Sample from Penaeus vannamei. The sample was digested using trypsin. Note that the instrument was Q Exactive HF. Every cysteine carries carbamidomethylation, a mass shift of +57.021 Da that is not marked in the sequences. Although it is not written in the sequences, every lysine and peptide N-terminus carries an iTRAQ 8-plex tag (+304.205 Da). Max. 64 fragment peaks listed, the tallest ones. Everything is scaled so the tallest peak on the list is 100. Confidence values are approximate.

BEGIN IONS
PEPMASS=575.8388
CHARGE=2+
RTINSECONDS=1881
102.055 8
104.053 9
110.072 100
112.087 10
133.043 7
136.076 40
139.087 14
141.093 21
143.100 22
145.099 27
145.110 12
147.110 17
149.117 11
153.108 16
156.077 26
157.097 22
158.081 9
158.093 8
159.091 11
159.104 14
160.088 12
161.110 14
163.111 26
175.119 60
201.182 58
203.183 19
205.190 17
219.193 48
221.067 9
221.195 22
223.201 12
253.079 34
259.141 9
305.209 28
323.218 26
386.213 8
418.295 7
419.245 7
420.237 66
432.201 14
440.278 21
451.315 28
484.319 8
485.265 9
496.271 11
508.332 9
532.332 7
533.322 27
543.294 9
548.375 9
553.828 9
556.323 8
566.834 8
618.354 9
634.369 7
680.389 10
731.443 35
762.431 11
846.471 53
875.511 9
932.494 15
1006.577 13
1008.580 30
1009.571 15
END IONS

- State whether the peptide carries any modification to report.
  Negative.

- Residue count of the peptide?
  It has 7 residues.

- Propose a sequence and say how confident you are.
    DITQLTR | 98%

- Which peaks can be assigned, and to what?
  b1 420.237
y1 175.119
y6 731.443
tag ion 305.209
b2 533.322
b4 762.431
Imm-R-17 112.087
y5 618.354
y2-17 259.141
b5 875.511
parent-18^2+ 566.834
y1-17 158.093
b3 634.369

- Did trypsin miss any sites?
  No.

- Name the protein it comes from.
  Plexin-A4 (C7M84_004198, A0A3R7QT60), residues 219 to 225 (not unique: other genes encoding it, 2).

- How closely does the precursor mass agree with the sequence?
  The m/z calculates to 575.8403, so the error is -2.6 ppm.

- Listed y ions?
  y1, y5 and y6.